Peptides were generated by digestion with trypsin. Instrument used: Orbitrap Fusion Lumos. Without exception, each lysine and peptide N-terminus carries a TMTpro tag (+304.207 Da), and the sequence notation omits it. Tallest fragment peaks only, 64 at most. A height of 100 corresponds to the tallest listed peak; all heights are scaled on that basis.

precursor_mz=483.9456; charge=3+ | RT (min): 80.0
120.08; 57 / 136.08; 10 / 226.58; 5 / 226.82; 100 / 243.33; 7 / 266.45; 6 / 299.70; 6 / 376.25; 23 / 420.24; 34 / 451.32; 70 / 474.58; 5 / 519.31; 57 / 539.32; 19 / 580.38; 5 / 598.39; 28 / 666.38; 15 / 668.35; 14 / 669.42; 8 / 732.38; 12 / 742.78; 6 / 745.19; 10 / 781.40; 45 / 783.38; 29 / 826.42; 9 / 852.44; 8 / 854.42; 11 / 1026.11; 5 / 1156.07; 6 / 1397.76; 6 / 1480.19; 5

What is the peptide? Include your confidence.
DVFDAFK - 99%

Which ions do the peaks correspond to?
imm F at 120.08, y2^2+ at 299.70, b1 at 420.24, y1 at 451.32, b2 at 519.31, y2 at 598.39, b3 at 666.38, y3 at 669.42, b4 at 781.40, b5 at 852.44

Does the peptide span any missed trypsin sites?
Count: 0.